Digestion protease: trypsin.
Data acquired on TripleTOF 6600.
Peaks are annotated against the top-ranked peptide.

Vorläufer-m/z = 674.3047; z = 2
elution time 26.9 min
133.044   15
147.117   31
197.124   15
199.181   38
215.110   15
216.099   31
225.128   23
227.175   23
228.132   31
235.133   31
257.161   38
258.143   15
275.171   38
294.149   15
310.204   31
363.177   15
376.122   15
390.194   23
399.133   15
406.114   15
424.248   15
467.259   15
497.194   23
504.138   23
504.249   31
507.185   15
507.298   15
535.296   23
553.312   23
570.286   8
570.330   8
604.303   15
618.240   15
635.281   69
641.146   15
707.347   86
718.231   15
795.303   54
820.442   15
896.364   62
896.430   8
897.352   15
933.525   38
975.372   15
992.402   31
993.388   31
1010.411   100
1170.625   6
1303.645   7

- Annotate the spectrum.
  1010.411 is y8, 635.281 is y5, 896.364 is y7, 795.303 is y6, 199.181 is internal II-CO, 257.161 is y2-H2O, 275.171 is y2, 993.388 is y8-NH3, 216.099 is internal NT, 504.249 is y4, 992.402 is y8-H2O, 390.194 is y3, 225.128 is b2, 227.175 is internal II, 497.194 is y8-NH3²⁺, 535.296 is b5-H2O, 133.044 is immonium C(cam), 258.143 is y2-NH3

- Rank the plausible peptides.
  [Gln->pyro-Glu]-QIINTC[Carbamidomethyl]MNDQK (confidence 99%)

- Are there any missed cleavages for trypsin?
  It has none.